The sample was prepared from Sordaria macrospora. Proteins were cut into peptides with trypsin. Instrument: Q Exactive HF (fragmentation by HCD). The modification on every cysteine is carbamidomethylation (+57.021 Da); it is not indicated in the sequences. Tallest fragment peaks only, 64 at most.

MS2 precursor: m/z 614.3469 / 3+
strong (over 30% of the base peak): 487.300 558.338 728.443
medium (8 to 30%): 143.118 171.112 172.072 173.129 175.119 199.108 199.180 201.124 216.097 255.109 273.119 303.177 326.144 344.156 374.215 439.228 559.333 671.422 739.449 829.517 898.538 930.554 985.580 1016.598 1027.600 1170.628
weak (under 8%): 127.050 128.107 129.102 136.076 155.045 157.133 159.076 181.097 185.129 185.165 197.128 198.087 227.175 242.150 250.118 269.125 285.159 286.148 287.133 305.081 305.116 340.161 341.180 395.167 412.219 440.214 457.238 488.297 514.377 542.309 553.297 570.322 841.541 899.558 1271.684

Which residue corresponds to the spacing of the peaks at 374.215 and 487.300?
The difference is 113.085, which corresponds to leucine or isoleucine (L/I), residue mass 113.084.

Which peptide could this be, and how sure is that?
GNTALITGGASGIGLALAQR (almost certain, 99%)

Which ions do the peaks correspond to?
728.443 y7
558.338 y5
487.300 y4
374.215 y3
255.109 b3-18
175.119 y1
171.112 int GI
985.580 y10
671.422 y6
143.118 int GI-28
898.538 y9
216.097 int NT
273.119 b3
326.144 b4-18
1170.628 b14
172.072 b2
344.156 b4
303.177 y2
439.228 b5-18
199.180 int LI-28
457.238 b5
157.133 int AL-28
242.150 int GLA
570.322 b6
198.087 int NT-18
185.129 int AL
440.214 b5-17
287.133 int NTA
155.045 b2-17
159.076 int TG
227.175 int LI
269.125 int NTA-18
286.148 y2-17
553.297 b6-17

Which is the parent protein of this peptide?
20beta-hydroxysteroid dehydrogenase (SMACR_07804, A0A8S8ZKZ8), residues 11 to 30.

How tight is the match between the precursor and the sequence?
Calc. m/z 614.3462, error +1.2 ppm.